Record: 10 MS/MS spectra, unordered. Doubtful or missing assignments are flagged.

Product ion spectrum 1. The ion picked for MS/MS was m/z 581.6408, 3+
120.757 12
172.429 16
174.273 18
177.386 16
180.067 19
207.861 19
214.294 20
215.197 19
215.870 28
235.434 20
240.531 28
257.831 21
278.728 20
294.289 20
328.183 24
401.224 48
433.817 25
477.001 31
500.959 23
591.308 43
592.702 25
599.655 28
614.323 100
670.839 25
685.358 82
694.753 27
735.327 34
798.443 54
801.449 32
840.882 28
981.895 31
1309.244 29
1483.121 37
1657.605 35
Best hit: QNYDLTPLIAPNLDR
ID confidence: 90%
Mods: none; Chemical formula: C77H123N21O25; Intensity explained: 26%
Peak labels:
614.32 → y5
685.36 → y6
735.33 → b6
798.44 → y7

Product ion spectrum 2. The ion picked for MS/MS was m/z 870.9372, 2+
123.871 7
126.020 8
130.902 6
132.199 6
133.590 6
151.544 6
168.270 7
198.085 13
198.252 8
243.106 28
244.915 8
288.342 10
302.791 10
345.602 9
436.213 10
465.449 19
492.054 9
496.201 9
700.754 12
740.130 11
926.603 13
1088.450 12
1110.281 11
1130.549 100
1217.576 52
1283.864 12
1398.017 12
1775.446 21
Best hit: QNPLASPAPSYSQPQR
ID confidence: 60%
Peak labels:
243.11 → b2
436.21 → b4-NH3
1130.55 → y10
1217.58 → y11

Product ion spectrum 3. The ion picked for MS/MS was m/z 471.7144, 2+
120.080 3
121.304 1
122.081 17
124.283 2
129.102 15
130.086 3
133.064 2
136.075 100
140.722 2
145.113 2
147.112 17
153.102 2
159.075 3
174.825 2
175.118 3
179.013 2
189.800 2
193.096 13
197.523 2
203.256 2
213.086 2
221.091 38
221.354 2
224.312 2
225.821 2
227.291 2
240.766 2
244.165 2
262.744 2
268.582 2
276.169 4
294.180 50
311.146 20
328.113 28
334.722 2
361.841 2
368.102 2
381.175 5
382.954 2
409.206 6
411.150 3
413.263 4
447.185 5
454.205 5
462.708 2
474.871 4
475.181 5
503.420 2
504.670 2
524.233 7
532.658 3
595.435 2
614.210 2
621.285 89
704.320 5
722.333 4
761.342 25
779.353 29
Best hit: YGTPDDFK
ID confidence: 99%
Mods: none; Chemical formula: C43H59N9O15; Intensity explained: 83%
Peak labels:
120.08 → imm(F)
129.10 → y1-H2O
130.09 → y1-NH3
136.08 → imm(Y)
147.11 → y1
159.08 → int. GT
193.10 → a2
213.09 → int. PD
221.09 → b2
276.17 → y2-H2O
294.18 → y2
311.15 → y5^2+
328.11 → int. PDD
381.18 → y7-H2O^2+
409.21 → y3
462.71 → prec-H2O^2+
475.18 → int. PDDF
524.23 → y4
621.29 → y5
704.32 → y6-H2O
722.33 → y6
761.34 → y7-H2O
779.35 → y7

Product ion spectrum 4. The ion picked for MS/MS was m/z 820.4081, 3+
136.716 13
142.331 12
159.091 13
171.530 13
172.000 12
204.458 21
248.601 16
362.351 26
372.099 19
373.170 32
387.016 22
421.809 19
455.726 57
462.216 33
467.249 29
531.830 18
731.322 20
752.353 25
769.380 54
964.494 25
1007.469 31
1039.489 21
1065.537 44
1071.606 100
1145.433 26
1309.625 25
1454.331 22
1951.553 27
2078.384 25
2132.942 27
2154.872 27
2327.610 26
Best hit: AIENNLNPVWDQTFELIAEDK
ID confidence: 60%
Peak labels:
159.09 → imm(W)
373.17 → y3-H2O
462.22 → y4
752.35 → b7-NH3
769.38 → b7
964.49 → y8
1065.54 → y9

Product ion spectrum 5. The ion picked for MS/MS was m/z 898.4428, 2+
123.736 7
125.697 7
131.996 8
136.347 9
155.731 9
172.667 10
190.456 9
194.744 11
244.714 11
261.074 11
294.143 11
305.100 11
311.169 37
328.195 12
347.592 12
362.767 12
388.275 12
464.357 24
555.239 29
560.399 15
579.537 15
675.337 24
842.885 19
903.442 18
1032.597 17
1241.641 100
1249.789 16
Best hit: NPVEDPQLEVGGSGEIR
ID confidence: 90%
Mods: none; Chemical formula: C75H122N22O29; Intensity explained: 46%
Peak labels:
294.14 → b3-NH3
311.17 → b3
555.24 → b5
675.34 → y7
903.44 → y9
1241.64 → y12

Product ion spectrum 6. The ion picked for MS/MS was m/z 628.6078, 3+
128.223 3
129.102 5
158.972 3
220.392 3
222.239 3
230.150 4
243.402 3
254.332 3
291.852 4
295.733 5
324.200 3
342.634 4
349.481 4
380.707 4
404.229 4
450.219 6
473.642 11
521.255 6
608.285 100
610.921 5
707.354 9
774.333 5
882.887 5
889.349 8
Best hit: TKADEGGDDSSNVSADTSK
ID confidence: 90%
Mods: none; Chemical formula: C72H118N22O37; Intensity explained: 71%
Peak labels:
129.10 → y1-H2O
230.15 → b2
450.22 → y4
521.26 → y5
608.29 → y6
707.35 → y7
774.33 → b8
882.89 → y18-H2O^2+
889.35 → b9

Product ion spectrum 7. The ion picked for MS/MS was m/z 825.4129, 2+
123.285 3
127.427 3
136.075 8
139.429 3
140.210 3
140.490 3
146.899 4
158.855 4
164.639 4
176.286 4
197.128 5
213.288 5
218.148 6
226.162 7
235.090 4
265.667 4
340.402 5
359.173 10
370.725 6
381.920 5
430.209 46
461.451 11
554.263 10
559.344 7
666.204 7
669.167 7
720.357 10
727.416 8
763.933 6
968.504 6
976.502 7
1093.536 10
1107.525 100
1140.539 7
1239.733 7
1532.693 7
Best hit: MVQALPQYSEQIDK
ID confidence: 60%
Peak labels:
136.08 → imm(Y)
359.17 → b3
430.21 → b4
554.26 → y9^2+
1107.53 → y9

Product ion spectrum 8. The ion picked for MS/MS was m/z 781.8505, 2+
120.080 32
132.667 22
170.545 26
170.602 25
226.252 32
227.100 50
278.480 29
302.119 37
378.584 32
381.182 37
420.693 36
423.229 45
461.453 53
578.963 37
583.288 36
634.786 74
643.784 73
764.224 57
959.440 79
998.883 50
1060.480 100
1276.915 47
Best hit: FEPETSSAMGFGFR
ID confidence: 90%
Mods: none; Chemical formula: C70H99N17O22S; Intensity explained: 39%
Peak labels:
120.08 → imm(F)
583.29 → y5
634.79 → y12-H2O^2+
643.78 → y12^2+
959.44 → y9
1060.48 → y10

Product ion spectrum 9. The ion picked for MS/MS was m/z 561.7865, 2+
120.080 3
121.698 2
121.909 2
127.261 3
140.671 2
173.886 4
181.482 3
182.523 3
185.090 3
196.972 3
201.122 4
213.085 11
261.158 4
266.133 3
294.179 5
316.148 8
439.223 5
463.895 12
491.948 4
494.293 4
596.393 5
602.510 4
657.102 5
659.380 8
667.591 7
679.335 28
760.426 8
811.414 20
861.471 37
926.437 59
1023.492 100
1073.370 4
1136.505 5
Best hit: VPDSTESIFK
ID confidence: 99%
Mods: none; Chemical formula: C50H79N11O18; Intensity explained: 56%
Peak labels:
120.08 → imm(F)
185.09 → int. PD-CO
201.12 → int. SI
213.09 → int. PD
261.16 → int. IF
294.18 → y2
494.29 → y4
811.41 → y7
926.44 → y8
1023.49 → y9

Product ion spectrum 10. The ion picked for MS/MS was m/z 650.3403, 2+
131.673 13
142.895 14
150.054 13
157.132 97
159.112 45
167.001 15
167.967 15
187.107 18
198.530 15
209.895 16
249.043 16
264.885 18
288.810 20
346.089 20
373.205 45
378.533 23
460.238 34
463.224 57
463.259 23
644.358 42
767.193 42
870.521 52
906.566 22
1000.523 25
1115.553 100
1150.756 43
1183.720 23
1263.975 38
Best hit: ALDENLLASPEK
ID confidence: 90%
Mods: none; Chemical formula: C56H94N14O21; Intensity explained: 38%
Peak labels:
157.13 → a2
373.21 → y3
460.24 → y4
644.36 → y6
1000.52 → y9
1115.55 → y10

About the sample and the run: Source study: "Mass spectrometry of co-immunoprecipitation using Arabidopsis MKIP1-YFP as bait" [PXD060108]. The sample comes from Arabidopsis thaliana. Co-immunoprecipitation with anti-YFP beads coupled to shotgun proteomics was used to identify proteins bound to the plastid protein MKIP1 in Arabidopsis lines expressing MKIP1-YFP, with untransformed wild-type (Col-0) plants as controls. Three independent experiments with multiple replicate plants were analysed separately. Peptides were produced with trypsin as the protease. Data were collected on Q Exactive. These are deconvoluted peaks, so an ion of higher charge, the precursor included, can appear at its 1+ m/z.